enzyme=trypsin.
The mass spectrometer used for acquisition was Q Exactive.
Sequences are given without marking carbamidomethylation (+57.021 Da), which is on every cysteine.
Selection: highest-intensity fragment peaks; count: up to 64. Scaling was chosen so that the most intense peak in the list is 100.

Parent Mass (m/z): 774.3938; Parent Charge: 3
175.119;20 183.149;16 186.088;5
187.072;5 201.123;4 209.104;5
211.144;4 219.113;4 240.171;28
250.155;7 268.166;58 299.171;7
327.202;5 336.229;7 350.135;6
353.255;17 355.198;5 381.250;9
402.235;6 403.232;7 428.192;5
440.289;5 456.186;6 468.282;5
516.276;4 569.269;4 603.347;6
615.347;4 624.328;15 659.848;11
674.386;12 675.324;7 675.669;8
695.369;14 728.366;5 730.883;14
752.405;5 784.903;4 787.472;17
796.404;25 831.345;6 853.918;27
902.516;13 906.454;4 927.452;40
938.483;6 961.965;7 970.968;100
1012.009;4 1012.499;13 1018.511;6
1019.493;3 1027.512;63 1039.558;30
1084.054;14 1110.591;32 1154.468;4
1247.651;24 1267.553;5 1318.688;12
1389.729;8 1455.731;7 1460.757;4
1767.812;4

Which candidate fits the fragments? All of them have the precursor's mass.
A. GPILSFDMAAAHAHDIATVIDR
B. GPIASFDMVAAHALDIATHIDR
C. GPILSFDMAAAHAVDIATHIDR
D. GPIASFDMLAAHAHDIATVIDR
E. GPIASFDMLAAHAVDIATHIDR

A; GPILSFDMAAAHAHDIATVIDR.

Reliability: 0.99
Fragment assignments: y(1) = 175.119, y(3) = 403.232, y(5) = 603.347, y(6) = 674.386, y(7) = 787.472, y(9) = 1039.558, y(10) = 1110.591, y(11) = 1247.651, y(11)^2 = 624.328, y(12) = 1318.688, y(12)^2 = 659.848, y(13) = 1389.729, y(13)^2 = 695.369, y(14) = 1460.757, y(14)^2 = 730.883, y(15)^2 = 796.404, y(16)^2 = 853.918, y(17)^2 = 927.452, y(18)^2 = 970.968, y(19)^2 = 1027.512, y(20)^2 = 1084.054, b(3) = 268.166, b(4) = 381.250, b(5) = 468.282, b(6) = 615.347, y(18)-H2O^2 = 961.965, y(19)-H2O^2 = 1018.511, b(3)-H2O = 250.155, a(3) = 240.171, a(4) = 353.255, a(5) = 440.289, int(PI-CO) = 183.149, int(LS) = 201.123, int(AH) = 209.104, int(PI) = 211.144, int(SFD) = 350.135